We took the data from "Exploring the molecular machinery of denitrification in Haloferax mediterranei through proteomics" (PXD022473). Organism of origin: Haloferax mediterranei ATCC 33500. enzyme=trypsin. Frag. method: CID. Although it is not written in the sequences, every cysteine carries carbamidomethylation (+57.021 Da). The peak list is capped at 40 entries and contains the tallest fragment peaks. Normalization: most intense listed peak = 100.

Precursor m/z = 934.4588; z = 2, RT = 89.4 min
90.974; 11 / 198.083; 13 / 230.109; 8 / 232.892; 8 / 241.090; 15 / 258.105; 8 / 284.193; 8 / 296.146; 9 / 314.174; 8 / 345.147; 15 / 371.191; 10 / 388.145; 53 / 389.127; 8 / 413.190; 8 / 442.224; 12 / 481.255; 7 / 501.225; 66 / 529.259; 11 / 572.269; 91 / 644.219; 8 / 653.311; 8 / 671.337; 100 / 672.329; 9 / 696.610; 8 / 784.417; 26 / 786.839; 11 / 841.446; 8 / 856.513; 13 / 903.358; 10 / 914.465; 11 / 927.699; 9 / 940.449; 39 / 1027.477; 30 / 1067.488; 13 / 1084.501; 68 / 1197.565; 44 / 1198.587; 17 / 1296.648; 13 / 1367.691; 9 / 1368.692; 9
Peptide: [Carbamyl]-SQEIAVIGSPDFTTGFR
Confidence: 0.40
Measured neutral mass: 1866.903 Da
Identified fragments:
  241.090 b2-H2O
  284.193 internal-IAV
  371.191 internal-QEI
  388.145 b3
  442.224 internal-QEIA
  501.225 b4
  572.269 b5
  671.337 b6
  784.417 b7
  841.446 b8
  940.449 y8
  1027.477 y9
  1067.488 y10-NH3
  1084.501 y10
  1296.648 y12
  1367.691 y13
  1368.692 y13+i